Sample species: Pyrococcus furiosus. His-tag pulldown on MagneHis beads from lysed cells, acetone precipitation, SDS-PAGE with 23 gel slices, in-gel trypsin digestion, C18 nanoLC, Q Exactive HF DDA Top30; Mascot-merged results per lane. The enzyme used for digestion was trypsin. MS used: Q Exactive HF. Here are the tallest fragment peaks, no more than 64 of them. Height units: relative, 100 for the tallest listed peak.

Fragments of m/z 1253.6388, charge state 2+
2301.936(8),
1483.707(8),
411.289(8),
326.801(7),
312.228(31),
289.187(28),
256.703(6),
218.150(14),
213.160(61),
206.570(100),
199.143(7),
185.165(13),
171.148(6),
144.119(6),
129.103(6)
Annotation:
129.103,y1-H2O
171.148,int. VV-CO
185.165,a2
199.143,int. VV
213.160,b2
218.150,y2
289.187,y3
312.228,b3
1483.707,y15
Candidate peptides:
- VLVVEDGPTLTHGGM[+15.9949]SFGAGYIAAK: 90%
Intensity explained: 56%
Bond coverage: 5 of 24
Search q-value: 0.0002
Observed mass: 2505.263 Da
Residues whose order the peaks leave open: V1-L2, V4-L10, T11-I22, A24-K25